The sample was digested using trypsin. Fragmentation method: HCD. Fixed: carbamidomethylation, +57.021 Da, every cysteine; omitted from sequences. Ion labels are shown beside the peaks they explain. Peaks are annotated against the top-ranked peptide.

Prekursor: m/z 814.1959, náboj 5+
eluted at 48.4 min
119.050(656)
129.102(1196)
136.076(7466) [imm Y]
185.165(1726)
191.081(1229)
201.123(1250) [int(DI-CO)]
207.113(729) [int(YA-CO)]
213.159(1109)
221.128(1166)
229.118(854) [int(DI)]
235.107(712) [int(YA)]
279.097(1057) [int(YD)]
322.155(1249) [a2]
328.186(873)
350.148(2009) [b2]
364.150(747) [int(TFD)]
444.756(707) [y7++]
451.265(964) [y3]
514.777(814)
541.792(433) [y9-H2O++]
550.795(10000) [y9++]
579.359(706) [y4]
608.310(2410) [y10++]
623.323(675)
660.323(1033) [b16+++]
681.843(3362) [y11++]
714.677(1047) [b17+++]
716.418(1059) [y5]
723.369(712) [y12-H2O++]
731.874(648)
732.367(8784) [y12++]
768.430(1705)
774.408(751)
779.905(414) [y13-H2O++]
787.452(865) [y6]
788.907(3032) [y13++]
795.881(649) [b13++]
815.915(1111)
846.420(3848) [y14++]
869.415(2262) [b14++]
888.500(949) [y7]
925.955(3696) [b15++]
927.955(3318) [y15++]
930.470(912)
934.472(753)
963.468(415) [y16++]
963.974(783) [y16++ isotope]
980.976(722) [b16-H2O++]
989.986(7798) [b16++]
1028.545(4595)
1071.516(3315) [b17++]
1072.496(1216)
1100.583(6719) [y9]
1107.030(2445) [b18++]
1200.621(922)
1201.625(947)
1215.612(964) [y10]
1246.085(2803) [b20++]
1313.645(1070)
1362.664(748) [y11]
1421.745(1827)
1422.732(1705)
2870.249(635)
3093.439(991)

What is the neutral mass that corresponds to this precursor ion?
The calculation (m/z − 1.00728) × 5 returns 4065.943 Da.

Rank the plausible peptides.
YWTSKPEPSTREQFLQYAYDITFDPDTAHKYLR (confidence 0.99)

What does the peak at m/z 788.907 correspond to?
The peak at m/z 788.907 comes from y13++, that is, the last 13 residues (ITFDPDTAHKYLR), charge 2+.

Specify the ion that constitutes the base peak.
Assignment for m/z 550.795: y9++, i.e. the last 9 residues (PDTAHKYLR), charge 2+.